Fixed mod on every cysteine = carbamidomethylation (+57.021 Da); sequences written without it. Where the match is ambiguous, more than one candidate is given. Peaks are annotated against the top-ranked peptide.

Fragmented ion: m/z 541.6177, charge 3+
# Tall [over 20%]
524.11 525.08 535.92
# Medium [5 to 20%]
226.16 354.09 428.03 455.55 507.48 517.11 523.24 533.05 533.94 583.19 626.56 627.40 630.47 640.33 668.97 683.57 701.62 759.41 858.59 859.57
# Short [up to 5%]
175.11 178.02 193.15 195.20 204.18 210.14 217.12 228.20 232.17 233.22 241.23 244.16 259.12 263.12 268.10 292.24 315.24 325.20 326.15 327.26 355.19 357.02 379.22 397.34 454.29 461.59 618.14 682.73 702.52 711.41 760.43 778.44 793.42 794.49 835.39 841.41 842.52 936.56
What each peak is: nothing assigned
Peptide matches: not identified
Measured neutral mass: 1621.831 Da

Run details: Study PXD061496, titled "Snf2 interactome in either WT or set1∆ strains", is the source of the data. The sample originates from Saccharomyces cerevisiae. Recorded for this sample: material: Snf2-GFP affinity purification; extract: GFP nanobody pull-down, in-gel trypsin digest. Protease used: trypsin. The measurements were made on Orbitrap Fusion. MS2 resolution: low (0.5 m/z tolerance).